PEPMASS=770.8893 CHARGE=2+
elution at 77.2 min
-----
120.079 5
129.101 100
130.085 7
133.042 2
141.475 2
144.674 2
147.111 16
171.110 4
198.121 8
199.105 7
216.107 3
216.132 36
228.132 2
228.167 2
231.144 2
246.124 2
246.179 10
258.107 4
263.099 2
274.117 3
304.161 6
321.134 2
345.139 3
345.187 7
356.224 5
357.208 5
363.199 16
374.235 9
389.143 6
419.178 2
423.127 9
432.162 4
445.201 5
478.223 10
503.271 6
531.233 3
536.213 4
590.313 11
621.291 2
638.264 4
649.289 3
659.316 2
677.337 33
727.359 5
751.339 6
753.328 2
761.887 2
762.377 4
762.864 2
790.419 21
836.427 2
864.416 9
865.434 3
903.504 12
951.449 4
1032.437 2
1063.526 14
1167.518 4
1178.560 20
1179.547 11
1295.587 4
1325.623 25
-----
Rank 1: SKFDC[Carbamidomethyl]LLSSEQVK (firm, 99%)
Elemental formula: C66H109N17O23S | Error: +2.4 ppm | Bonds covered: 12 of 12 | Order not fixed by the main ion series: none
Peak identities: immonium F at 120.079, y1-H2O at 129.101, y1-NH3 at 130.085, immonium C(cam) at 133.042, y1 at 147.111, b2-H2O at 198.121, b2-NH3 at 199.105, b2 at 216.132, QV internal at 228.132, y2-H2O at 228.167, C[Carbamidomethyl]L-CO internal at 246.124, y2 at 246.179, EQ internal at 258.107, FD internal at 263.099, C[Carbamidomethyl]L internal at 274.117, SEQ internal at 345.139, b3-H2O at 345.187, y3-H2O at 356.224, y3-NH3 at 357.208, b3 at 363.199, y3 at 374.235, DC[Carbamidomethyl]L internal at 389.143, FDC[Carbamidomethyl] internal at 423.127, b4 at 478.223, y4 at 503.271, FDC[Carbamidomethyl]L internal at 536.213, y5 at 590.313, y6 at 677.337, y12^2 at 727.359, b6 at 751.339, y7 at 790.419, a7 at 836.427, b7 at 864.416, y8 at 903.504, b8 at 951.449, y9 at 1063.526, b10 at 1167.518, y10 at 1178.560, b11 at 1295.587, y11 at 1325.623

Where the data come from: Recorded for this sample: organism: Nicotiana benthamiana. Proteolysis was carried out with trypsin. Instrument used: Orbitrap Exploris 480. Fragmentation used: HCD.